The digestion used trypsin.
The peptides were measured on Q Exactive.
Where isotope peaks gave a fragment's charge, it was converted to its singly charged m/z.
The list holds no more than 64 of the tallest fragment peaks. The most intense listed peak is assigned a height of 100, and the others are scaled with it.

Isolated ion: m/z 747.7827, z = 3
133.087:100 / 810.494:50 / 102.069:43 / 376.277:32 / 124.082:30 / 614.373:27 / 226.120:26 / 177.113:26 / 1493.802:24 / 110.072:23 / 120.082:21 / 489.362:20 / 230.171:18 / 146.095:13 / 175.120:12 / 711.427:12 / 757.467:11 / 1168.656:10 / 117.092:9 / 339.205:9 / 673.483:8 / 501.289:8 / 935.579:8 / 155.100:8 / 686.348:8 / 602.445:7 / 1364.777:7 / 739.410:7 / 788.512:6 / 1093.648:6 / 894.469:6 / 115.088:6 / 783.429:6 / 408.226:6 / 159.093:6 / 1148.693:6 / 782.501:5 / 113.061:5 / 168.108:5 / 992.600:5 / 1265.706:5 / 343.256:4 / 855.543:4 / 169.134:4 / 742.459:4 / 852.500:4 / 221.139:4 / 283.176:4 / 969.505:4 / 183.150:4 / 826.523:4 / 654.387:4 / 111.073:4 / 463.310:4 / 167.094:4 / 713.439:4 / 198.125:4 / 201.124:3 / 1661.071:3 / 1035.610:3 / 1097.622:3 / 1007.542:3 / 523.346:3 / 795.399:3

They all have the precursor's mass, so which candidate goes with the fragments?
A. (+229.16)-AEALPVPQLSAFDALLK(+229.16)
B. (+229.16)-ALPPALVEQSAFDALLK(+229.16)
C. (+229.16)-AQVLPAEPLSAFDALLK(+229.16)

The answer is (+229.16)-AEALPVPQLSAFDALLK(+229.16), option A.

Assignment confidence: high, 99%
Explained peaks: 810.494 (b6); 376.277 (y1); 614.373 (b4); 120.082 (immonium F); 489.362 (y2); 230.171 (tag ion); 711.427 (b5); 339.205 (int. PQL); 673.483 (y4); 501.289 (b3); 935.579 (y6); 602.445 (y3); 788.512 (y5); 1093.648 (y8); 1148.693 (b9); 782.501 (a6); 1035.610 (b8)